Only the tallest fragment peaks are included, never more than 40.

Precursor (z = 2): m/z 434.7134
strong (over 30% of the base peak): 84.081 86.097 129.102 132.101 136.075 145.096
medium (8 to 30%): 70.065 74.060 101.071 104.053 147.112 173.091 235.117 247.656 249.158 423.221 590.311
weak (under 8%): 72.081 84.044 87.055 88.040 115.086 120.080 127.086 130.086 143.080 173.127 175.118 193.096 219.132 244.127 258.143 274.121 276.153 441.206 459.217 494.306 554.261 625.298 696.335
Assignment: TAAAMFEK, probability 99%
Modifications: none; Elemental formula: C38H61N9O12S; Precursor mass error: -4.4 ppm; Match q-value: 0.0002; Taxon: Nitrospira moscoviensis; Measured neutral mass: 867.412 Da; Residues whose order the peaks leave open: T1-A2
Explained peaks:
74.06,a1+
84.04,imm. E-H2O
84.08,imm. K-NH3
104.05,imm. M
120.08,imm. F
129.10,y1-H2O+
130.09,y1-NH3+
145.10,a2+
147.11,y1+
173.09,b2+
244.13,b3+
258.14,y2-H2O+
274.12,int. AAM
276.15,y2+
423.22,y3+
554.26,y4+
625.30,y5+
696.34,y6+

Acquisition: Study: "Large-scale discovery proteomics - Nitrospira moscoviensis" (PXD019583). Sample from Nitrospira moscoviensis. Sample details: run type: fraction series; strain: M-1; genome: NZ_CP011801.1; material: cells; medium: NOB mineral salts medium with nitrite; setting: membrane bioreactor, steady state; extract: soluble protein fraction, high pH reversed-phase fractionated; fraction: high pH fraction 2. Enzyme used for proteolysis: trypsin. The spectra were recorded on Q Exactive.